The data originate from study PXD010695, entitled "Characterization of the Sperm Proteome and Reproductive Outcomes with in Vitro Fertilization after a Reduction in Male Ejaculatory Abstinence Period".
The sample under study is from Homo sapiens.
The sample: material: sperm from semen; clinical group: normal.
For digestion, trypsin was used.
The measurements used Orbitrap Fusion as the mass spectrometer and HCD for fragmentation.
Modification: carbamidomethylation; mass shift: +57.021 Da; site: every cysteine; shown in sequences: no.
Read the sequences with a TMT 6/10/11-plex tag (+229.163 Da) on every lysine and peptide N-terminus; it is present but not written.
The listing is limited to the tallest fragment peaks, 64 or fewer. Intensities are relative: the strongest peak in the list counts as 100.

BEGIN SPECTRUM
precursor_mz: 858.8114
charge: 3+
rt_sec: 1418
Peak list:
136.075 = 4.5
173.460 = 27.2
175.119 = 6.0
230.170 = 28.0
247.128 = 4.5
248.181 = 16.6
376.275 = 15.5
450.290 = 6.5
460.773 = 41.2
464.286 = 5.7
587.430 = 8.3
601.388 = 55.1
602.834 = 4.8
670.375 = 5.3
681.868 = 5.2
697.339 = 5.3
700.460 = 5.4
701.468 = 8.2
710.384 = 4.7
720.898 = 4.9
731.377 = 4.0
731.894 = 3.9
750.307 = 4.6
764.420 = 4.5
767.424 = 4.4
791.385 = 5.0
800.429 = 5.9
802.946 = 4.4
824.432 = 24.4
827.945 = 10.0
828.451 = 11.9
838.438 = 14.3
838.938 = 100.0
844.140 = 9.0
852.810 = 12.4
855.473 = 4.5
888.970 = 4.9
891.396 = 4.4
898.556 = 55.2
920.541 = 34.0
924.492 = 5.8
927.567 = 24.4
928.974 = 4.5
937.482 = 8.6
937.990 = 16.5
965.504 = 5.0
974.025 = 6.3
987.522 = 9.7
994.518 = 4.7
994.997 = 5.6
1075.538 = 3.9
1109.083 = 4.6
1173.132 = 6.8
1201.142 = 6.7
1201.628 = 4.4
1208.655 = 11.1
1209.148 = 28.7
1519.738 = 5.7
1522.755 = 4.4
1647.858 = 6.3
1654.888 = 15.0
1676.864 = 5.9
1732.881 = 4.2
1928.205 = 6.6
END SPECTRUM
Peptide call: KNPEPWETVDPTVPQK with a sodium ion in place of a proton (+21.982 Da); the site is not settled 90%
Source protein: Normal mucosa of esophagus-specific gene 1 protein (NMES1, Q9C002) | Protein positions: 46-61 | Species: Homo sapiens | Neutral mass: 2573.412 Da
Annotation: y1 at 376.275 | y3 at 601.388 | y4 at 700.460 | y6 at 898.556 | y12 at 1647.858 | y12++ at 824.432 | y14++ at 937.482 | b1 at 587.430 | b2 at 701.468 | b4 at 927.567 | b4++ at 464.286 | b7++ at 670.375 | b8++ at 720.898 | b10 at 1676.864 | b10++ at 838.938 | b12++ at 937.990 | b13++ at 987.522 | b12-H2O++ at 928.974 | parent-H2O+++ at 852.810 | PWETVD(na) internal at 750.307 | whole tag at 230.170